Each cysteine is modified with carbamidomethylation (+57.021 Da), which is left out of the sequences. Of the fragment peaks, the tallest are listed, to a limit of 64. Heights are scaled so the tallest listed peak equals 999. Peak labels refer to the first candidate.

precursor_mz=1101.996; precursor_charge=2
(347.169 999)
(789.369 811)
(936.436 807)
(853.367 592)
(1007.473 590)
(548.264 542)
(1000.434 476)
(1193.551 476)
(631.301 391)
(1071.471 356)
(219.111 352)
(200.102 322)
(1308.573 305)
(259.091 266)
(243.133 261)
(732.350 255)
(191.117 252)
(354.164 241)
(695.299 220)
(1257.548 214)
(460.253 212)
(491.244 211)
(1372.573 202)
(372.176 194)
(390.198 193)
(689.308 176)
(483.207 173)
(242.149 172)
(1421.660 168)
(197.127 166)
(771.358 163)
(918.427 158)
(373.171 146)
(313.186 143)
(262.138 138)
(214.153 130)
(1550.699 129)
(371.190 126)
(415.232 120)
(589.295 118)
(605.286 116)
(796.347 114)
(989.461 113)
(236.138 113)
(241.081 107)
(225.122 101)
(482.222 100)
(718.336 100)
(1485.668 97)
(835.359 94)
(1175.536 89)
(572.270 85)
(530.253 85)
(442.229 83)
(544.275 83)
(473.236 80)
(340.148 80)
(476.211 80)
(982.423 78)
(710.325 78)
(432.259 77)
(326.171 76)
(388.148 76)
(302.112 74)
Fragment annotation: y2 = 262.138, y3 = 390.198, y4 = 491.244, y5 = 548.264, y6 = 695.299, y7 = 796.347, y8 = 853.367, y9 = 1000.434, y10 = 1071.471, y11 = 1257.548, y12 = 1372.573, y13 = 1485.668, b2 = 219.111, b3 = 347.169, b4 = 460.253, b5 = 589.295, b6 = 718.336, y3-NH3 = 373.171, y4-H2O = 473.236, y5-H2O = 530.253, y6-CH4SO = 631.301, y7-CH4SO = 732.350, y8-CH4SO = 789.369, y8-H2O = 835.359, y9-CH4SO = 936.436, y9-H2O = 982.423, y10-CH4SO = 1007.473, y11-CH4SO = 1193.551, y12-CH4SO = 1308.573, y13-CH4SO = 1421.660, y14-CH4SO = 1550.699, b5-NH3 = 572.270, a2 = 191.117, a4 = 432.259, int. AQ = 200.102, int. QL-CO = 214.153, int. LE-H2O = 225.122, int. EE-H2O = 241.081, int. QL = 242.149, int. LE = 243.133, int. EE = 259.091, int. DW = 302.112, int. AQL = 313.186, int. LEE-H2O = 354.164, int. QLE = 371.190, int. LEE = 372.176, int. AQLE = 442.229
First choice: FAQLEELDWAFGTM(ox)GTQDK
Estimated confidence: near certain, 99%
Elemental formula: C98H143N23O33S | Share of listed intensity explained: 86% | Organism: Flavobacterium johnsoniae | Stretches of unproven order: F1-A2, D18-K19

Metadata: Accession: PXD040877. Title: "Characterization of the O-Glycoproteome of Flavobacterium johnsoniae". The sample originates from Flavobacterium johnsoniae UW101. Conditions of this sample: strain: UW101; material: soluble fraction; extract: SDS-PAGE gel bands, trypsin digest. Cleavage enzyme: trypsin. Data acquired on Orbitrap Fusion Lumos.